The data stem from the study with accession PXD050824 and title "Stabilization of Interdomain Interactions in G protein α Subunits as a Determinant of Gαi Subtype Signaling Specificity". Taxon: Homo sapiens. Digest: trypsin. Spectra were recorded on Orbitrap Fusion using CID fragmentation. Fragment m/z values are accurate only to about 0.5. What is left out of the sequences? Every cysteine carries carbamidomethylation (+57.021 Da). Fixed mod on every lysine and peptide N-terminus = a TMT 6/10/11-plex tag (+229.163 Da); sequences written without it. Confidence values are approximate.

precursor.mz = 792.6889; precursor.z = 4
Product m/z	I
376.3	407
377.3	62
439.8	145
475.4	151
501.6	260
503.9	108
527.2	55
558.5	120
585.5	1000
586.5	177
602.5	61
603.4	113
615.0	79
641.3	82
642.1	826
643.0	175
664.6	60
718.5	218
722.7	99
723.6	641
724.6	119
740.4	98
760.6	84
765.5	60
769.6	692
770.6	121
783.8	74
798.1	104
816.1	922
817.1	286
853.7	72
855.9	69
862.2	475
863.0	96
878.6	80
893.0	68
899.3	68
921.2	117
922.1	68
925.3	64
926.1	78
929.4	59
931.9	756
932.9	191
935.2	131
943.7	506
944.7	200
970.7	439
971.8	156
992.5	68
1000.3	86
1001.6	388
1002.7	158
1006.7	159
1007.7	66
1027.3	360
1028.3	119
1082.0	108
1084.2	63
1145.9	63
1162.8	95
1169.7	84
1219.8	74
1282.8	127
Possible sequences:
  FPQYLQYLYQGPIVLNPWDQVK (confident, 99%)
Modified residues: only the fixed ones
Calculated mass: 3166.7261 Da
Cleavages seen: 18 of 21
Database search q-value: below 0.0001
Observed mass: 3166.726 Da
Peaks accounted for:
376.3,y1
377.3,b1
439.8,b5++
475.4,y2
501.6,y6++
503.9,b6++
558.5,y7++
585.5,y3-H2O
586.5,y3-H2O iso1
602.5,b3
603.4,y3
615.0,y8++
642.1,b8++
664.6,y9++
718.5,y4
723.6,b9++
760.6,y11-H2O++
765.5,b4
769.6,y11++
798.1,y12++
816.1,b11++
862.2,y13++
878.6,b5
921.2,b13++
943.7,y14++
970.7,b14++
1000.3,y15++
1001.6,y6
1002.7,y6 iso1
1006.7,b6
1007.7,b6 iso1
1027.3,b15++
1082.0,y16++
1084.2,b16++
1145.9,y17++
1169.7,b7
1282.8,b8